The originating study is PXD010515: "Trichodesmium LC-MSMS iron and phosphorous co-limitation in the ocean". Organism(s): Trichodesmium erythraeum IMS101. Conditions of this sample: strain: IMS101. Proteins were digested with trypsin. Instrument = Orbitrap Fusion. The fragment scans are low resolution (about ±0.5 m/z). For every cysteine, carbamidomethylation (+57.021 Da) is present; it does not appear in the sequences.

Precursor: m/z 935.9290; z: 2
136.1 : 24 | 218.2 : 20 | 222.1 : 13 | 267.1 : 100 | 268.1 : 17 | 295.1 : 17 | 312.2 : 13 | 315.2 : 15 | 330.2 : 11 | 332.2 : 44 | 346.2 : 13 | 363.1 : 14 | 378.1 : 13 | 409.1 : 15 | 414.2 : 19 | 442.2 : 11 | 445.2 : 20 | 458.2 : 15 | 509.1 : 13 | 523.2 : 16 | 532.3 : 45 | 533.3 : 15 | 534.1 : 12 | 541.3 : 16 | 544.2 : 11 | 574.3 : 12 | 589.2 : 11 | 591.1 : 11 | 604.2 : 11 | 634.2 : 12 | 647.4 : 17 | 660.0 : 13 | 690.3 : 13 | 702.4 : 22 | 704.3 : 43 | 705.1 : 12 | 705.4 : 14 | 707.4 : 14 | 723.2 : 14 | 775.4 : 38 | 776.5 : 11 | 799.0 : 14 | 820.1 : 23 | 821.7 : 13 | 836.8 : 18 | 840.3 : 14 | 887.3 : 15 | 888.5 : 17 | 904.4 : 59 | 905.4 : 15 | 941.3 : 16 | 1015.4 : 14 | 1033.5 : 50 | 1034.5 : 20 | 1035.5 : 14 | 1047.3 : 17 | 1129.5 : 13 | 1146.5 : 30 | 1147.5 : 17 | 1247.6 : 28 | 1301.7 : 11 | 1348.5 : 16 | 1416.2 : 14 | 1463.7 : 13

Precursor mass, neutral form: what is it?
(m/z − 1.00728) × 2 = 1869.843 Da.

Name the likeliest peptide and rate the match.
1. MYNGGTTLEEAGDSINAK [99%]

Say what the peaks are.
imm(Y) at 136.1; y2 at 218.2; a2 at 267.1; b2 at 295.1; y3-17 at 315.2; y3 at 332.2; b3 at 409.1; y4 at 445.2; b5 at 523.2; y5 at 532.3; y5 iso1 at 533.3; y6 at 647.4; y7 at 704.3; y8 at 775.4; y8 iso1 at 776.5; y9 at 904.4; y9 iso1 at 905.4; y10 at 1033.5; y10 iso1 at 1034.5; y11 at 1146.5; y11 iso1 at 1147.5; y12 at 1247.6; y13 at 1348.5

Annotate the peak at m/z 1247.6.
The annotation at m/z 1247.6 is y12, which stands for the last 12 residues (TLEEAGDSINAK), charge 1+.

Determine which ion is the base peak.
Peak at m/z 267.1, assigned a2: the first 2 residues (MY), charge 1+, minus CO.

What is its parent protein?
Nitrogenase molybdenum-iron protein beta chain (nifK, O84930), residues 267 to 284.

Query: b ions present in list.
b2, b3 and b5.